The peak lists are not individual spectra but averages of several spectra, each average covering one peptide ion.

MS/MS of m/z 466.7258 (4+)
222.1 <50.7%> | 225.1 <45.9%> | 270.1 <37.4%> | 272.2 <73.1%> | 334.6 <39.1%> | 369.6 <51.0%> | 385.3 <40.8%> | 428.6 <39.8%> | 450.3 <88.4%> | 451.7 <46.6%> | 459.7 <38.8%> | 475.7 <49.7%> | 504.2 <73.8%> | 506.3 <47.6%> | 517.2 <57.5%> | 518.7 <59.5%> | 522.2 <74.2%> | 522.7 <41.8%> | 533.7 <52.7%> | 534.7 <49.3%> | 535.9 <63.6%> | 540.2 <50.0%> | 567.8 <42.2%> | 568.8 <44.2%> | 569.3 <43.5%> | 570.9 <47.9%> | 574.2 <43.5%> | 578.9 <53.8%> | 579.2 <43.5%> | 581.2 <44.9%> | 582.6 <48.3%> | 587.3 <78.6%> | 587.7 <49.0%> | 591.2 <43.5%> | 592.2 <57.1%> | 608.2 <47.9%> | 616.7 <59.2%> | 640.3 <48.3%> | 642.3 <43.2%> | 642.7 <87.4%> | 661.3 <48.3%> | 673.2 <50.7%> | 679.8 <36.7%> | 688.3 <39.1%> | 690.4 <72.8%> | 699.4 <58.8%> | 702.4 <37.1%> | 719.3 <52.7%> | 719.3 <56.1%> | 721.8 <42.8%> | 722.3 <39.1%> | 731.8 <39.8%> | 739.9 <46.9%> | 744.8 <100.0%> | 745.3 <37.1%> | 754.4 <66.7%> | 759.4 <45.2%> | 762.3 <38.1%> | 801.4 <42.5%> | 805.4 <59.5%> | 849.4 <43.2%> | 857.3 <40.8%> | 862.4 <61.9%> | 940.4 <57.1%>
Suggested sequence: IQWSHFTDFDHGFVK (90%)
Modified residues: none | Elemental formula: C89H118N22O23 | Calculated mass: 1862.8740 Da | Order taken from the database: I1-D8, G12-K15
Peak labels: 450.3: y4+; 587.3: y5+; 849.4: y7+; 702.4: y6+

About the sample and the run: The sample comes from Zea mays. Precursor fragmentation: CID. Fragment m/z values are accurate only to about 0.5.